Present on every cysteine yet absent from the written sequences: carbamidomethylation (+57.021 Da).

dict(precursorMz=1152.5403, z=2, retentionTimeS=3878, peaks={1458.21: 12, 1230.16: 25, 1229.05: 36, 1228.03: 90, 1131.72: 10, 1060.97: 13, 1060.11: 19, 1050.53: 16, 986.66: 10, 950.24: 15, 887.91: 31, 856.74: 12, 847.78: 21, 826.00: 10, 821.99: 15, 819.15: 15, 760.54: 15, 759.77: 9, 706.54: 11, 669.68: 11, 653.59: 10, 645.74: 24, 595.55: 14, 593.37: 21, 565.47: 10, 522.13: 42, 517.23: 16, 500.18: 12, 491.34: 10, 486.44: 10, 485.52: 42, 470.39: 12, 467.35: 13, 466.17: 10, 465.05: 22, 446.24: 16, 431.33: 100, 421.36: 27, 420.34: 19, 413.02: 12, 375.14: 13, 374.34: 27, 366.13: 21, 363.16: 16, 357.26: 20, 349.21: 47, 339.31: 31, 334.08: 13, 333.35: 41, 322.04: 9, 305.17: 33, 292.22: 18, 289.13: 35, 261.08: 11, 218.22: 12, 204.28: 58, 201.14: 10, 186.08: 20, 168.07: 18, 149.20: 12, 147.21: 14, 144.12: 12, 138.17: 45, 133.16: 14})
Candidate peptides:
- (+42.01)-MMCGAPSATQPATAEIQAIADK	very strong, 99%
Modifications: acetylation on the N-terminus
Error: +2.8 ppm
Matched intensity: 29%
Bonds covered: 11 of 21
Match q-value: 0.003
Order taken from the database: M1-M2, P6-Q10, P11-A14, E15-I16, A20-D21
What each peak is: 147.21 -> y1, 333.35 -> y3, 446.24 -> y4, 517.23 -> y5, 645.74 -> y6, 887.91 -> y8, 1228.03 -> y12, 856.74 -> y17++, 305.17 -> b2, 465.05 -> b3, 522.13 -> b4, 593.37 -> b5, 565.47 -> a5, 1229.05 -> y12 isotope

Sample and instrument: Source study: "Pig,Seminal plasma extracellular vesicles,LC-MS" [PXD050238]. Derived from Sus scrofa domesticus. The peptides come from proteins digested with trypsin. MS2 spectra: HCD, acquired on Orbitrap Fusion. Fragment m/z values are accurate only to about 0.5.